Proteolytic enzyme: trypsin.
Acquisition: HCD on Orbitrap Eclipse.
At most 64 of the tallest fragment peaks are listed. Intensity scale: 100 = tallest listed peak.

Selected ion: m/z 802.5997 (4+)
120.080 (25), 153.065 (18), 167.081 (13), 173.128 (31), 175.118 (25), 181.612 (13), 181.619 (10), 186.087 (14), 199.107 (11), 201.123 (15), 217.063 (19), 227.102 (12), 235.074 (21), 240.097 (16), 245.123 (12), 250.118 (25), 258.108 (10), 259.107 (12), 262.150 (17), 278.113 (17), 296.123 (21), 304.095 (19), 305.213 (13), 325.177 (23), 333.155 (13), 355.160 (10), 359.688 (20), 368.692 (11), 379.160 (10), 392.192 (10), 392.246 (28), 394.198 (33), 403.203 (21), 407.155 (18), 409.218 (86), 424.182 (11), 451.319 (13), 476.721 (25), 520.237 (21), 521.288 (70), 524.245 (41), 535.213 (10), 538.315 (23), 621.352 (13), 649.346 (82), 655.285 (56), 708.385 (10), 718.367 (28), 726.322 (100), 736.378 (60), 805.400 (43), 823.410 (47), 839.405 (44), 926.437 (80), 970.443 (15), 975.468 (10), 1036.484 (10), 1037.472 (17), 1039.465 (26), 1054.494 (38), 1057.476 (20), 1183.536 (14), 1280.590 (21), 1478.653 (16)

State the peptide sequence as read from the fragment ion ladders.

The precursor is at m/z 802.5997, its charge is 4+, and its neutral mass is 3206.370 Da.

The y series goes from the C-terminus, and its starting value is water plus a proton (19.018):
y1 175.118: +156.100 = R
y2 262.150: +87.032 = S
y3 409.218: +147.068 = F
y4 524.245: +115.027 = D
y5 655.285: +131.040 = M
y6 726.322: +71.037 = A
y7 839.405: +113.083 = L/I
y8 926.437: +87.032 = S
y9 1054.494: +128.057 = Q
y10 1183.536: +129.042 = E
y11 1280.590: +97.054 = P
Subtracting the last y ion from MH+: 1926.79 = a gap of unknown composition

b series from the N-terminal end, starting value H+ (1.007):
b1 392.246: +391.239 = S with the terminal +304.21
b2 521.288: +129.042 = E
b3 649.346: +128.058 = Q
b4 736.378: +87.032 = S
b5 823.410: +87.032 = S
b6 970.443: +147.033 = M(+15.99)
b7 1057.476: +87.033 = S

From b 1057.476, y 1280.590 and the neutral mass: 870.32 = a gap of unknown composition

These steps get as far as [TMTpro]-SEQSSM[Oxidation]S[gap 870.32]PEQSLAMDFSR, leaving the gaps open. Each L may be isoleucine.

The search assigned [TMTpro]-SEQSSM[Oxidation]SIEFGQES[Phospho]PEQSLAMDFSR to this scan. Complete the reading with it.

870.32 = IEFGQES[Phospho] (calculated 870.316)
The whole peptide comes to 3206.375 Da, against 3206.370 measured.

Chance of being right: 0.90
Competing matches: [TMTpro]-SEQSSM[Oxidation]S[Phospho]IEFGQESPEQSLAMDFSR (0.10)
Annotated peaks for the first candidate: 120.080 is Imm-F; 173.128 is int(SI-CO); 175.118 is y1; 186.087 is int(GQ); 199.107 is int(PE-CO); 201.123 is int(SI); 217.063 is int(SM[Oxidation]-H2O); 227.102 is int(PE); 235.074 is int(SM[Oxidation]); 240.097 is int(EQ-H2O); 245.123 is y2-NH3; 258.108 is int(EQ); 262.150 is y2; 305.213 is cleaved tag; 333.155 is int(FGQ); 355.160 is int(PEQ); 392.192 is y3-NH3; 392.246 is b1; 409.218 is y3; 521.288 is b2; 524.245 is y4; 621.352 is a3; 649.346 is b3; 655.285 is y5; 708.385 is a4; 718.367 is b4-H2O; 726.322 is y6; 736.378 is b4; 805.400 is b5-H2O; 823.410 is b5; 839.405 is y7; 926.437 is y8; 970.443 is b6; 1036.484 is y9-H2O; 1037.472 is y9-NH3; 1039.465 is b7-H2O; 1054.494 is y9; 1057.476 is b7; 1183.536 is y10; 1280.590 is y11; 1478.653 is y13-H3PO4